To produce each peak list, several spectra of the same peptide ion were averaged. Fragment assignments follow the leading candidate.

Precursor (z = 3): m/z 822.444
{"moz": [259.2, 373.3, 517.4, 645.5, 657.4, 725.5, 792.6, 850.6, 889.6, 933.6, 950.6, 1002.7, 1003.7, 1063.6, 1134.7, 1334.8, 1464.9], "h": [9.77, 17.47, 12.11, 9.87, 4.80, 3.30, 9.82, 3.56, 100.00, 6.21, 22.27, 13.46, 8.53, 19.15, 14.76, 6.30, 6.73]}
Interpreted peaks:
517.4 y(5)
259.2 y(5)++
645.5 y(6)
792.6 y(7)
889.6 y(8)
1002.7 y(9)
950.6 b(8)
1063.6 b(9)
1134.7 b(10)
1334.8 b(12)
657.4 y(12)-H2O++
933.6 b(8)-NH3
1003.7 y(9) 13C
Plausible peptides:
- KVDELTYTIAAEEIPFQLGLSK (confidence 0.90)
Monoisotopic mass: 2464.3101 Da | Backbone bonds with an ion: 9 of 21

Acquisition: Species of origin: Zea mays. The data were collected using HCD fragmentation. Expect fragment mass errors of up to 0.5 m/z.